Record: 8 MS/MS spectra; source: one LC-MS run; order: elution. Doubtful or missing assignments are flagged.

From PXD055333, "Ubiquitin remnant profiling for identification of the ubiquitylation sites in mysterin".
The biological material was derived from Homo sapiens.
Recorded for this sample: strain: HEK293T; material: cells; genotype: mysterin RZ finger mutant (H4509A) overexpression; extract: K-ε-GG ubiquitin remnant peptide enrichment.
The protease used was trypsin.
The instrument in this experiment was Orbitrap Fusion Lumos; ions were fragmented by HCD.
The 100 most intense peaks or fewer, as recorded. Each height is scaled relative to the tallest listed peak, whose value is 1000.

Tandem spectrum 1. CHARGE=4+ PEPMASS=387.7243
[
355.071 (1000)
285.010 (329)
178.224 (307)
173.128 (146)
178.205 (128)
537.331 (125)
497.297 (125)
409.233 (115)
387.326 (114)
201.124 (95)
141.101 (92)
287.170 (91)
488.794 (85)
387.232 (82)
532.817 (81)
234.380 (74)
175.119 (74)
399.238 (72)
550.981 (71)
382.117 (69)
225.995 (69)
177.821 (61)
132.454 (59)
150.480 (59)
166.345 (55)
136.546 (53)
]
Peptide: KSAPATGGVK(gg)KPHR
Est. probability: 55%
Runners-up: K(gg)SAPATGGVKKPHR (30%); something unlisted (15%)
These differ only in where the modification sits.
Peak identities (first sequence):
| m/z | ion |
|---|---|
| 175.12 | y(1) |
| 287.17 | b(3) |
| 409.23 | y(3) |
| 537.33 | y(4) |

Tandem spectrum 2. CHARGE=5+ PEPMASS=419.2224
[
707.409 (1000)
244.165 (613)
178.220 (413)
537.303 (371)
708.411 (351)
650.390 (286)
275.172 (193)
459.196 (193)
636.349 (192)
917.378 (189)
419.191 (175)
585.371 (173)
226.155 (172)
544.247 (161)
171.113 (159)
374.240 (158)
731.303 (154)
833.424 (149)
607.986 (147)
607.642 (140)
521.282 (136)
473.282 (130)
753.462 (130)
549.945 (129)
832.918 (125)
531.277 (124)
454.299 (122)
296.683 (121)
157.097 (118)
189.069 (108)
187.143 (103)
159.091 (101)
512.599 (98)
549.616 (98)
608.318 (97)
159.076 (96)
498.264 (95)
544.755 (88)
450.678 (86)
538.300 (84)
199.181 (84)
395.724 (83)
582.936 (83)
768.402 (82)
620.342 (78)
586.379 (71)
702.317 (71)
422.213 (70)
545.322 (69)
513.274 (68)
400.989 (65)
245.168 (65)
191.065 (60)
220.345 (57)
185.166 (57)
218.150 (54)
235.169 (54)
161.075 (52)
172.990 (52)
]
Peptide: GITGVEDKESWHGK(gg)PLPK
Est. probability: 85%
Runners-up: GITGVEDK(gg)ESWHGKPLPK (5%)
These differ only in where the modification sits.
Monoisotopic mass: 2091.0749 Da
Peak identities (first sequence):
| m/z | ion |
|---|---|
| 159.09 | W immonium |
| 171.11 | b(2) |
| 226.16 | y(2)-18 |
| 244.17 | y(2) |
| 245.17 | y(2)+i |
| 454.30 | y(4) |
| 512.60 | y(12)^3 |
| 607.64 | y(15)^3 |
| 753.46 | y(6) |
| 768.40 | y(12)^2 |
| 832.92 | y(13)^2 |
| 833.42 | y(13)^2+i |

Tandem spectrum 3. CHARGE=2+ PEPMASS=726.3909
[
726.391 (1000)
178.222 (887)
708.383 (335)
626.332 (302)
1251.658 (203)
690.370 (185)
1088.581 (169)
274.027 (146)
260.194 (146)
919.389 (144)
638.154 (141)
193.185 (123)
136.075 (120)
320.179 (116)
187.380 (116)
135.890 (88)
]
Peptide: LSYEK(gg)QDTLLK
Est. probability: 80%
Runners-up: LSYEKQDTLLK(gg) (10%)
These differ only in where the modification sits.
Peak identities (first sequence):
| m/z | ion |
|---|---|
| 136.08 | Y immonium |
| 260.19 | y(2) |
| 626.33 | y(9)^2 |
| 726.39 | p^2 |
| 1088.58 | y(8) |
| 1251.66 | y(9) |

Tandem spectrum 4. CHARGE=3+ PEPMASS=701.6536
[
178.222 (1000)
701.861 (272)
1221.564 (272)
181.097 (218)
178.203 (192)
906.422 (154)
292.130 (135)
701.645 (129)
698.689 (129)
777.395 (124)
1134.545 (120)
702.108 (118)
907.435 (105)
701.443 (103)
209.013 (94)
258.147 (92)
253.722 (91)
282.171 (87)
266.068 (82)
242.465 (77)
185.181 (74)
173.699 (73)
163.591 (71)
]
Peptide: YQSFNNQSDLEK(gg)EMQK
Est. probability: 90%
Monoisotopic mass: 2101.9375 Da
Peak identities:
| m/z | ion |
|---|---|
| 258.15 | y(2)-17 |
| 292.13 | b(2) |
| 777.40 | y(5) |
| 906.42 | y(6) |
| 1134.55 | y(8) |
| 1221.56 | y(9) |

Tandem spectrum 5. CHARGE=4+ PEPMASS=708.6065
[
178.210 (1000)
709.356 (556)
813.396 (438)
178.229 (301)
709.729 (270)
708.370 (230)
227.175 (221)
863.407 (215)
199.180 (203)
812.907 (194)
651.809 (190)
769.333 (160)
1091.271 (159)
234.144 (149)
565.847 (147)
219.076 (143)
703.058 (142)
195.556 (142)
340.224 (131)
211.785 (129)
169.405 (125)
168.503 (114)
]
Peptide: ILYQSMQK(gg)TPSEALWKPTHEDSK
Est. probability: 55%
Runners-up: something unlisted (45%)
Peak identities:
| m/z | ion |
|---|---|
| 199.18 | a(2) |
| 227.18 | b(2) |
| 234.14 | y(2) |
| 812.91 | y(14)^2 |

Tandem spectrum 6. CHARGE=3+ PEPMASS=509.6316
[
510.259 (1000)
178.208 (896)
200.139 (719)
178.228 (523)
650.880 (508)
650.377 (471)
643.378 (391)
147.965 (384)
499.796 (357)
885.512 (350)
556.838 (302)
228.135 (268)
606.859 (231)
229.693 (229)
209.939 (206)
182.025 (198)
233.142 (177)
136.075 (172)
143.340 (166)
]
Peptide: NLSTILK(gg)AIHFR
Est. probability: 90%
Monoisotopic mass: 1525.8729 Da
Peak identities:
| m/z | ion |
|---|---|
| 200.14 | a(2) |
| 228.14 | b(2) |
| 499.80 | y(7)^2 |
| 606.86 | y(9)^2 |
| 643.38 | y(5) |
| 650.38 | y(10)^2 |
| 650.88 | y(10)^2+i |
| 885.51 | y(6) |

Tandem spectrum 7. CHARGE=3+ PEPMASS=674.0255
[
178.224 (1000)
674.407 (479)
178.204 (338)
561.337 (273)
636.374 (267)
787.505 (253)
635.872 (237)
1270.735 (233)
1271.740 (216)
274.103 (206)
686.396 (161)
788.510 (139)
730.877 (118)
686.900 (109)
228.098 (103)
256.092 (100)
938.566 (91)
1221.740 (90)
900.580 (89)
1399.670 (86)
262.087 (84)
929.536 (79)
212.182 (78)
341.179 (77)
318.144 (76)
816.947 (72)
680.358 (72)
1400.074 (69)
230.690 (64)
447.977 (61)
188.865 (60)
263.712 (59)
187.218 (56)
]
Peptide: DGTIDFTPGSELLITK(gg)AK
Est. probability: 85%
Runners-up: something unlisted (15%)
Monoisotopic mass: 2019.0524 Da
Peak identities:
| m/z | ion |
|---|---|
| 256.09 | b(3)-18 |
| 274.10 | b(3) |
| 561.34 | y(4) |
| 635.87 | y(11)^2 |
| 636.37 | y(11)^2+i |
| 686.40 | y(12)^2 |
| 686.90 | y(12)^2+i |
| 787.51 | y(6) |
| 788.51 | y(6)+i |
| 900.58 | y(7) |
| 1270.74 | y(11) |
| 1271.74 | y(11)+i |

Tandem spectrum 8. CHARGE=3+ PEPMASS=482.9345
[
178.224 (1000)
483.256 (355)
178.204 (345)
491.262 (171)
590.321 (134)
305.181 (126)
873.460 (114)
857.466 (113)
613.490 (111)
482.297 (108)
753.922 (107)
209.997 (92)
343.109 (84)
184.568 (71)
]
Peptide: ALK(gg)FPWVWTGK
Est. probability: 90%
Monoisotopic mass: 1445.7820 Da
Peak identities:
| m/z | ion |
|---|---|
| 305.18 | y(3) |
| 491.26 | y(4) |
| 857.47 | b(6) |
| 873.46 | y(7) |